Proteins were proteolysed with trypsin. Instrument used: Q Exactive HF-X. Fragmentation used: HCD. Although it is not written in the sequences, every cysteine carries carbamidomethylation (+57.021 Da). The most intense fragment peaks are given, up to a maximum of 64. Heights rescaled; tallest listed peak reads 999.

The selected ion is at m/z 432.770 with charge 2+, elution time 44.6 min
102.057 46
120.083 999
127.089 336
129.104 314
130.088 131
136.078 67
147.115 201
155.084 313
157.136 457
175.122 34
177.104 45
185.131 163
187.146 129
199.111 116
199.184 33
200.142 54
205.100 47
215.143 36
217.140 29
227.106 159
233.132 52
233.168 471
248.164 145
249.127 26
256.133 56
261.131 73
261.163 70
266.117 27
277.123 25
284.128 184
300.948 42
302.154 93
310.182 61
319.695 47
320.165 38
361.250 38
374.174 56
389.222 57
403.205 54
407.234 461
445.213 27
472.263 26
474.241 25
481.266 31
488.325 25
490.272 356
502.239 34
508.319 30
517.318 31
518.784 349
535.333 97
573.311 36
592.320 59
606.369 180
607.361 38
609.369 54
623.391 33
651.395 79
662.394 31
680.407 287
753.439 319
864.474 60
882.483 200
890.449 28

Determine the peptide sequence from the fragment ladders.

For the precursor at m/z 432.770 in charge state 2+, the neutral mass is 863.525 Da.

y ladder (C-terminus first), start = water + proton (19.018):
y1 147.115: +128.097 = K
y2 248.164: +101.049 = T
y3 361.250: +113.086 = L/I
y4 508.319: +147.069 = F
y5 609.369: +101.050 = T
y6 680.407: +71.038 = A
What is left from the last y ion to MH+: 184.13 = a gap that may be A + L/I (this step gives no order)

Sequence with mass gaps: [184.13 Da]ATFLTK. Each L may be isoleucine.

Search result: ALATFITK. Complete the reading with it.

184.13 = AL (calculated 184.121)
Total: 863.512 Da calculated, 863.525 Da from the precursor.

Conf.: 0.99
Peak labels:
F immonium	120.083
y1-H2O	129.104
y1-NH3	130.088
y1	147.115
a2	157.136
b2	185.131
y2	248.164
int ATF-H2O	302.154
int ATF	320.165
y3	361.250
y4	508.319
y5	609.369
y6-H2O	662.394
y6	680.407
Further peaks fit a co-eluting peptide: LFGPEFAKPYK/3 at m/z 432.91, with b2 261.163, y2 310.182, y3 407.234, y4 535.333, y5 606.369, y6 753.439, y7 882.483